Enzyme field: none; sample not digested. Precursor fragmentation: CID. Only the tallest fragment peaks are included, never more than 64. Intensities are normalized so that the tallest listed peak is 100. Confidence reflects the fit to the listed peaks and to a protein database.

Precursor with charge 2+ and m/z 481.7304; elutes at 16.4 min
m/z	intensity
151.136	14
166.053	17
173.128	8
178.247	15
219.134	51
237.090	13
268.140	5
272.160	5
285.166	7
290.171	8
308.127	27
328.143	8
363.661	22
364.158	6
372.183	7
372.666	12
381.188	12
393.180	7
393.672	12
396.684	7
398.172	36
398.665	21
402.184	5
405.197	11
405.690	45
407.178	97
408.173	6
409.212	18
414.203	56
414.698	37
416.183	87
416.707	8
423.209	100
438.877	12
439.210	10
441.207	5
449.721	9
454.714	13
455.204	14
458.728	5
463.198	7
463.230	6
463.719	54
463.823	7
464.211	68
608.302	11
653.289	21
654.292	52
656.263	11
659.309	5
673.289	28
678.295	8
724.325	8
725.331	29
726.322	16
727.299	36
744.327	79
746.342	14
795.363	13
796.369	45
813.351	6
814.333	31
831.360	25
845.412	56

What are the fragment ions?
219.134 -> y(2); 290.171 -> y(3); 678.295 -> y(7); 285.166 -> b(2); 673.289 -> b(6); 744.327 -> b(7); 372.666 -> b(7)++; 831.360 -> b(8); 416.183 -> b(8)++; 272.160 -> y(3)-H2O; 268.140 -> b(2)-NH3; 656.263 -> b(6)-NH3; 328.143 -> b(6)-H2O++; 726.322 -> b(7)-H2O; 727.299 -> b(7)-NH3; 363.661 -> b(7)-H2O++; 813.351 -> b(8)-H2O; 814.333 -> b(8)-NH3; 407.178 -> b(8)-H2O++

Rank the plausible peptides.
#1 QRDGSEASL (0.99)

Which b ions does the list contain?
b2, b6, b7 and b8.